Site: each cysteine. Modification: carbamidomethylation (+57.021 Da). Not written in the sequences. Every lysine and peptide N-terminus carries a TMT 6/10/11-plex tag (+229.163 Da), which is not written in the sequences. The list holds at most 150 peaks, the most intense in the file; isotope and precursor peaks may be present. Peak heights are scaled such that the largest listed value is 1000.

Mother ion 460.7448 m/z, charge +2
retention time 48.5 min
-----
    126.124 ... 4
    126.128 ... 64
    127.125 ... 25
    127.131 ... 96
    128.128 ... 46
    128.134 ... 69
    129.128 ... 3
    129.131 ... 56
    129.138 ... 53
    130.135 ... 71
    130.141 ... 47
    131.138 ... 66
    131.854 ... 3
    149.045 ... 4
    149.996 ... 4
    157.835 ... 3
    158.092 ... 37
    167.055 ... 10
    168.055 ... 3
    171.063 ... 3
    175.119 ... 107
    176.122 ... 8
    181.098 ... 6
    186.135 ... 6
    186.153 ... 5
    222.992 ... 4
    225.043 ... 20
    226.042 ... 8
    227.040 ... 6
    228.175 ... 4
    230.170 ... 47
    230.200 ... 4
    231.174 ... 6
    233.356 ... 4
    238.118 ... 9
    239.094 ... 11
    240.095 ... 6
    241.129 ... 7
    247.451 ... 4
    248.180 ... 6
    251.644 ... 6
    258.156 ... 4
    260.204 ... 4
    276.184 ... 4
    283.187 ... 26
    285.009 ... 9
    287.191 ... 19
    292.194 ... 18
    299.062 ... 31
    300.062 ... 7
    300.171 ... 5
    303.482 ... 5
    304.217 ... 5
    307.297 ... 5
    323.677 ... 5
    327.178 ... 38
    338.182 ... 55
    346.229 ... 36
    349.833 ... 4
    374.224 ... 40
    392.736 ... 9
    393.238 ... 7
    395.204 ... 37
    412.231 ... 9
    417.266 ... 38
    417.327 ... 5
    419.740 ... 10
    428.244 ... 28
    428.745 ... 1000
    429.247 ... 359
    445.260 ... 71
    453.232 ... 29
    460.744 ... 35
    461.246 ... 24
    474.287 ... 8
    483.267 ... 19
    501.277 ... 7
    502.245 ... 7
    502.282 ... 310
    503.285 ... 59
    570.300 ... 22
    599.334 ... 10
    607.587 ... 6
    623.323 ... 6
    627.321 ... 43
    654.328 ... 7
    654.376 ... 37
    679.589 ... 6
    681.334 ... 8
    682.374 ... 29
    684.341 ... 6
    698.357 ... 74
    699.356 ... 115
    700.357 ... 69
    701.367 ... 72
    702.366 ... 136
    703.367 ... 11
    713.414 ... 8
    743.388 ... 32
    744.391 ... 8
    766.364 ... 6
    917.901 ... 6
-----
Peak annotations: 175.119: y1+ +R, 287.191: b1+ +G, 374.224: b2+ +S, 445.260: b3+ +A, 502.282: b4+ +G, 599.334: b5+ +P, 158.092: y1-NH3+, 258.156: y2-CH4SO+, 412.231: y4-CH4SO+, 483.267: y5-CH4SO+, 570.300: y6-CH4SO+, 682.374: b6-CH4SO+, 346.229: a2+, 417.266: a3+, 474.287: a4+, 428.745: parent-CH4SO++, 460.744: parent++, 230.170: tag ion, 126.124: reporter ion, 126.128: reporter ion, 127.125: reporter ion, 127.131: reporter ion, 128.128: reporter ion, 128.134: reporter ion, 129.128: reporter ion, 129.131: reporter ion, 129.138: reporter ion, 130.135: reporter ion, 130.141: reporter ion, 131.138: reporter ion, 176.122: y1+ 13C, 231.174: tag ion 13C, 429.247: parent-CH4SO++ 13C, 461.246: parent++ 13C, 503.285: b4+ 13C
Proposed peptides:
1) GSAGPM[+15.9949]R | 99%
Theoretical neutral mass: 919.4748 Da
Error: +0.2 ppm
Intensity explained: 71%
Bonds covered: 6 of 6
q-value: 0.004
Protein match: RNA-binding protein 39 (RBM39, Q14498)
Residues: 245-251
Taxon: Homo sapiens

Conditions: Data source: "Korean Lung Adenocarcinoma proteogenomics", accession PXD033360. In terms of species, the sample is from Homo sapiens. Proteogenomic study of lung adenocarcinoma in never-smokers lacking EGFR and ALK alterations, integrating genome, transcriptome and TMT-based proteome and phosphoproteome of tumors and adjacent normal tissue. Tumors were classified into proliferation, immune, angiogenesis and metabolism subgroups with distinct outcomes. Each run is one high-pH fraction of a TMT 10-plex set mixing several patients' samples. Sample conditions: material: lung tissue; clinical group: never-smoker lung adenocarcinoma without EGFR or ALK alteration; extract: tryptic peptides, high-pH reversed-phase fraction, global proteome; fraction: 5. Protease: trypsin. MS instrument: Q Exactive | fragmentation: HCD.